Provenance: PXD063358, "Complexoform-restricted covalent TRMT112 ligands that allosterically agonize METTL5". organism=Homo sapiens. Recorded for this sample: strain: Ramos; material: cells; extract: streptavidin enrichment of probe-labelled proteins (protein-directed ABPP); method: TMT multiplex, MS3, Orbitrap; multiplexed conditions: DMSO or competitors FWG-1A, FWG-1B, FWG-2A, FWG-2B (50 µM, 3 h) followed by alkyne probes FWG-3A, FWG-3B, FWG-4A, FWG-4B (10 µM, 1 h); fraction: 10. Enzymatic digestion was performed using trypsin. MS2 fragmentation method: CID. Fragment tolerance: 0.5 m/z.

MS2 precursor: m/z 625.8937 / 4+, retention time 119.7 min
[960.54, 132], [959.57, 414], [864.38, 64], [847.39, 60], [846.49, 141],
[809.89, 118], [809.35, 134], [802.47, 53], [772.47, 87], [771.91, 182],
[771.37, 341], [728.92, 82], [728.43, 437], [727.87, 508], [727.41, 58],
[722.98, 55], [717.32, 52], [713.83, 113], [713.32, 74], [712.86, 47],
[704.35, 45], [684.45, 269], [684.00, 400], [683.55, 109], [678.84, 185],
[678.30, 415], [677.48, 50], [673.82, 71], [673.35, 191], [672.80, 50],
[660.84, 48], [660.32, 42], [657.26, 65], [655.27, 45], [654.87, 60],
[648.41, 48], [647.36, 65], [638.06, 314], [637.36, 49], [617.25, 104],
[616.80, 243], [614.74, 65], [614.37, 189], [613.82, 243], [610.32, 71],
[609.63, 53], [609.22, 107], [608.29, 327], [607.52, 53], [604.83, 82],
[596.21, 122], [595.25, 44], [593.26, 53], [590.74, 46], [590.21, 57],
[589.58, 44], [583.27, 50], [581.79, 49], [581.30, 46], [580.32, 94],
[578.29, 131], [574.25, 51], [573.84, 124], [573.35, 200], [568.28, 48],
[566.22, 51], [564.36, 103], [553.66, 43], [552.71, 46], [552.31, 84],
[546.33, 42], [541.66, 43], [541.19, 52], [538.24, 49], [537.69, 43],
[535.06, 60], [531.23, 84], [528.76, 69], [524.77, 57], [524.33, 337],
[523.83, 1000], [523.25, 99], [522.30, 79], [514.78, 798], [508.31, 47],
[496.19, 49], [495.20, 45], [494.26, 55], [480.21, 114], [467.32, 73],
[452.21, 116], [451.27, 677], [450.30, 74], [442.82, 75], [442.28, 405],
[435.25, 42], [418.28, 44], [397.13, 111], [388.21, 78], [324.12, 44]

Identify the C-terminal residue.
Lysine [K].

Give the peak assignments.
418.28	b1
442.28	y2²⁺
451.27	y1
452.21	y1 M+1
514.78	y8³⁺
523.83	y3²⁺
531.23	b2
573.35	y4²⁺
578.29	b8²⁺
604.83	b9-H2O²⁺
613.82	b9²⁺
638.06	y5²⁺
673.35	y6²⁺
678.30	b10²⁺
727.87	b11²⁺
771.37	y8²⁺
809.35	b12²⁺
846.49	b5
847.39	b5 M+1
959.57	b6
960.54	b6 M+1

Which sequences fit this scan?
(+304.21)-IISLDLPVAEVYK(+304.21)K(+304.21), 0.99